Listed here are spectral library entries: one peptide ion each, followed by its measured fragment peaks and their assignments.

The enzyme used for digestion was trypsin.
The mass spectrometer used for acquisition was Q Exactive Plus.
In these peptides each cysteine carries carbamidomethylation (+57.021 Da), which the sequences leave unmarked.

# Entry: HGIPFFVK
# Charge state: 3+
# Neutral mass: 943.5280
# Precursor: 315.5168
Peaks
(66.338 139)
(70.066 999) = imm. P
(72.081 108) = imm. V
(84.081 93) = imm. K-17
(86.097 98) = imm. L/I
(91.054 103)
(92.058 136)
(97.065 255)
(99.044 145)
(101.060 316)
(110.071 92) = imm. H
(111.044 74)
(113.060 90)
(115.076 141)
(120.081 952) = imm. F
(125.060 77)
(129.102 255) = y1-18
(130.086 226) = y1-17
(137.095 80)
(139.075 90)
(147.113 364) = y1
(149.059 118)
(191.106 116)
(195.088 243) = b2
(219.149 98)
(225.041 73)
(246.181 244) = y2
(251.164 79)
(290.159 323) = b3-18
(308.171 614) = b3
(393.249 132) = y3
(908.059 82)
Certainty: 99%

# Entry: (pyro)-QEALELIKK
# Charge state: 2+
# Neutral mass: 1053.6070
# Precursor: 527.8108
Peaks
(84.045 150) = a1
(84.081 278) = imm. K-17
(86.097 999) = imm. L/I
(87.056 81)
(97.444 54)
(101.071 76) = imm. Q
(102.055 113) = imm. E
(110.071 194)
(120.081 287)
(129.102 414) = y1-18
(130.086 141) = y1-17
(136.075 165)
(147.113 227) = y1
(157.133 145) = internal AL-28
(159.091 113)
(173.128 397)
(175.118 93)
(185.128 118) = internal AL
(195.075 39)
(200.139 38)
(201.123 120)
(213.087 40) = a2
(215.138 78) = internal LE-28
(242.186 45) = internal IK
(243.133 106) = internal LE
(275.207 215) = y2
(312.117 45) = b3
(356.219 83) = internal LEL
(388.289 84) = y3
(397.206 87) = a4
(425.202 124) = b4
(501.376 134) = y4
(554.244 102) = b5
(591.270 39)
(612.410 65) = y5-18
(630.418 292) = y5
(740.393 73)
(743.495 93) = y6
(814.539 43) = y7
(854.428 42)
Certainty: 99%

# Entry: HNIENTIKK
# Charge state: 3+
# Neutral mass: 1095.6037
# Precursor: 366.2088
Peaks
(84.045 398) = imm. E-18
(84.082 721) = imm. K-17
(86.097 669) = imm. L/I
(87.056 179) = imm. N
(88.040 57)
(101.071 44)
(102.056 447) = imm. E
(110.072 999) = imm. H
(129.103 849) = y1-18
(130.050 120)
(130.087 228) = y1-17
(136.076 258)
(147.113 303) = y1
(169.103 35)
(169.135 43)
(175.119 71)
(187.144 67)
(200.139 143)
(207.090 58)
(226.082 37)
(248.160 132)
(252.110 490) = b2
(267.109 59)
(275.208 165) = y2
(337.198 72) = a3
(347.183 448) = b3-18
(348.165 218) = b3-17
(388.291 124) = y3
(404.252 53)
(489.339 129) = y4
(494.236 181) = b4
(603.389 40) = y5
(608.275 68) = b5
Certainty: 99%

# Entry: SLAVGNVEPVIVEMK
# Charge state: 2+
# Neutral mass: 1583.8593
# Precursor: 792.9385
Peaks
(110.071 195)
(120.081 73)
(129.102 167) = y1-18
(136.075 56)
(143.118 177) = internal AV-28
(147.076 72)
(147.113 69) = y1
(171.112 68) = internal AV
(173.128 519) = a2
(187.144 82)
(197.128 83) = internal PV
(201.123 940) = b2
(267.107 66)
(271.140 75) = internal VGN
(272.160 999) = b3
(278.152 160) = y2
(310.211 75) = internal PVI
(342.210 65)
(355.158 63)
(380.190 68)
(389.184 158) = y3-18
(407.196 63) = y3
(453.245 76)
(481.241 151)
(506.263 300) = y4
(525.268 58) = b6-17
(538.321 82) = internal PVIVE
(619.348 149) = y5
(709.381 58)
(815.467 678) = y7
(926.499 133) = y8-18
(944.509 492) = y8
(990.581 281)
(991.578 351)
(1043.581 169) = y9
(1103.656 70)
(1104.658 219)
(1157.637 75)
(1214.646 493) = y11
(1313.712 60) = y12
Certainty: 99%